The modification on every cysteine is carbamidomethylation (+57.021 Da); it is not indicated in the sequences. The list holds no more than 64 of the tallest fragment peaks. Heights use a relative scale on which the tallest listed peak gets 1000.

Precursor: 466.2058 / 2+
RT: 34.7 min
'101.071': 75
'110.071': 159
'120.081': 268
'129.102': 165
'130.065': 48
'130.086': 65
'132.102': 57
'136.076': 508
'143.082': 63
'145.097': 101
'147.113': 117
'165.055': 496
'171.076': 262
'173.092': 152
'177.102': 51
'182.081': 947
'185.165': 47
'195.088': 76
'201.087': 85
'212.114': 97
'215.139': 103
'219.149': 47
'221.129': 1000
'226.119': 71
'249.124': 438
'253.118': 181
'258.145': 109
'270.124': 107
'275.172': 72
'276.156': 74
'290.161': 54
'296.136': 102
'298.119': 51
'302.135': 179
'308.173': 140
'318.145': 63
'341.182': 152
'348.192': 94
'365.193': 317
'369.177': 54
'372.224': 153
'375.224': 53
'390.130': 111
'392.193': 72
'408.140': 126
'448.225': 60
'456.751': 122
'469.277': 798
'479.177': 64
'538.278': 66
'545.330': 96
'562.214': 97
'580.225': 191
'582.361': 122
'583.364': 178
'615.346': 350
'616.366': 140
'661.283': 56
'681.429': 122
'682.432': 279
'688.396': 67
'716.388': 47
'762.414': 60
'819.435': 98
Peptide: TAEYDVAY [almost certain]
Elemental formula: C42H58N8O16
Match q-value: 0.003
Cleavage: one end was not made by the enzyme
Labelled peaks: 182.081 = y1; 136.076 = imm Y; 580.225 = b5; 253.118 = y2; 302.135 = b3; 173.092 = b2; 408.140 = EYD internal; 390.130 = EYD-H2O internal; 145.097 = a2; 562.214 = b5-H2O; 479.177 = AEYD internal; 661.283 = b6-H2O

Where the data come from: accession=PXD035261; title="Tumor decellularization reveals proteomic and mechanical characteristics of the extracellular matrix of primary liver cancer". Taxon: Homo sapiens. Proteins were subjected to digestion with trypsin. Instrument used: Orbitrap Fusion Lumos. Fragmentation used: HCD.